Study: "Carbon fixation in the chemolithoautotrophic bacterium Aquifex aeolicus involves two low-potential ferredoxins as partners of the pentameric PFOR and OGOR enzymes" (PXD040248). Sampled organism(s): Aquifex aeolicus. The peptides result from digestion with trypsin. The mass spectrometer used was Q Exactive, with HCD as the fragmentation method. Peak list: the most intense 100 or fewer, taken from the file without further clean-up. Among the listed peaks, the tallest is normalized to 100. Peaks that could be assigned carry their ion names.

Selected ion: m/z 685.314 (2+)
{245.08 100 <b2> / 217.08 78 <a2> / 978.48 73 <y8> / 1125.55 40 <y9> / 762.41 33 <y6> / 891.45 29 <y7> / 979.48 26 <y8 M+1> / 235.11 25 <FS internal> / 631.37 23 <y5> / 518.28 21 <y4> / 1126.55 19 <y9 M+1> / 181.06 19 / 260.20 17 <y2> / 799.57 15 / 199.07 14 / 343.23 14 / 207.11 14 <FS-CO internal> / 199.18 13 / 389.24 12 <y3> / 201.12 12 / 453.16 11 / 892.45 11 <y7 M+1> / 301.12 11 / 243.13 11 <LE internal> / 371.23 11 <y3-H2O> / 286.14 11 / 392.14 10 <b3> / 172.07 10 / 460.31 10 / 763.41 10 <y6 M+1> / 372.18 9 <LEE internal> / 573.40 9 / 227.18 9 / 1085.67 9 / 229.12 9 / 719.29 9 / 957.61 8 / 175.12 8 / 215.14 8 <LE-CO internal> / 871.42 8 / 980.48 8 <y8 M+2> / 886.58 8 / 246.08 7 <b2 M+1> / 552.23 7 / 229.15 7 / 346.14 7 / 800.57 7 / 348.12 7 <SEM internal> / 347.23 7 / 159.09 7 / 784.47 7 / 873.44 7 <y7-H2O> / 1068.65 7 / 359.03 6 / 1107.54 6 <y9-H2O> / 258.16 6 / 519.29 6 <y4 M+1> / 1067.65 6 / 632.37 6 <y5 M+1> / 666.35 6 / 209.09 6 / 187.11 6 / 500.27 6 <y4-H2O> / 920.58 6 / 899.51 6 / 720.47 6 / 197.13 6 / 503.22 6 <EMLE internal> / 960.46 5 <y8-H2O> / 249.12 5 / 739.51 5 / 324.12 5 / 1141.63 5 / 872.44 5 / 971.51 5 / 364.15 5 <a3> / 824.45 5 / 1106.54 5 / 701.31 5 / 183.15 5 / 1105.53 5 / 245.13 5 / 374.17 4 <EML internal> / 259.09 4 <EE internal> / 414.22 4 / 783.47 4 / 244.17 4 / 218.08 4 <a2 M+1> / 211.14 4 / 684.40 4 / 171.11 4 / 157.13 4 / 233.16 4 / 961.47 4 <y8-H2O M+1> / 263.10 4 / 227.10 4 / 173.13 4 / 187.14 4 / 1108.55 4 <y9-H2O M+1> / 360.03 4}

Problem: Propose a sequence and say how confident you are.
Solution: DEFSEMLEELK - near certain
Likely also present: NGEFSIFLTVIK (2+), giving b2 172.07, b3 301.12, y4 460.31, y5 573.40, y6 720.47, y8 920.58, y9 1067.65